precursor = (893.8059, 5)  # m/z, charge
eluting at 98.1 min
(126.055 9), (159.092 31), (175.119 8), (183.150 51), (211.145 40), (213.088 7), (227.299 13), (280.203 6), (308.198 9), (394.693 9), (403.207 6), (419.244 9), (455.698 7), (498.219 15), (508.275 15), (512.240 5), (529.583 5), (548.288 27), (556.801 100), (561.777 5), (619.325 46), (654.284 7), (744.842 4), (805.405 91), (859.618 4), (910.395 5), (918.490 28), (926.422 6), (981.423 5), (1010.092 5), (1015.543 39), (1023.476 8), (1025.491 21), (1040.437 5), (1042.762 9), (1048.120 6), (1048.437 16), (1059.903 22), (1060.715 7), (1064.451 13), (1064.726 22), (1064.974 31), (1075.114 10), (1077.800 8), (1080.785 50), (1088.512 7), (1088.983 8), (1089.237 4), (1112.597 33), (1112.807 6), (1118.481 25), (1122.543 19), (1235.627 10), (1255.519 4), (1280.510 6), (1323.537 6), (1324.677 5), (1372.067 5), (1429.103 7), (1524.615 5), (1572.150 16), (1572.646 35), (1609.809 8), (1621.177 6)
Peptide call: IPPGMEFNHIVPHGGDMEDTDGNEEHPTSPDPPIWAEIMR, good
Calculated monoisotopic mass: 4463.9886 Da; Precursor mass error: +1.0 ppm; Share of listed intensity explained: 60%; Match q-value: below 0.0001; Protein: Sucrose-phosphate synthase 1 (SPS1, Q94BT0)
Fragment annotation: 159.092 (immonium W); 175.119 (y1); 183.150 (a2); 211.145 (b2); 213.088 (int PD); 280.203 (a3); 308.198 (b3); 394.693 (y6-NH3^2+); 403.207 (y6^2+); 419.244 (y3); 498.219 (int PTSPD); 508.275 (y8^2+); 512.240 (b9^2+); 548.288 (y4); 556.801 (y9^2+); 619.325 (y5); 805.405 (y6); 918.490 (y7); 1015.543 (y8); 1023.476 (b9); 1088.512 (y19^2+); 1112.597 (y9); 1118.481 (b31^3+); 1235.627 (b11); 1324.677 (y11); 1609.809 (y14)

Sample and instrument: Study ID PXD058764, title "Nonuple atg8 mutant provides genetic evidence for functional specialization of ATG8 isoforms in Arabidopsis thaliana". This sample is of Arabidopsis thaliana origin. Conditions of this sample: strain: Col-0; material: seedlings, 7-day-old; extract: streptavidin pull-down of biotinylated proteins, on-bead trypsin digest. Digest: trypsin. Acquisition: HCD on Orbitrap Exploris 480.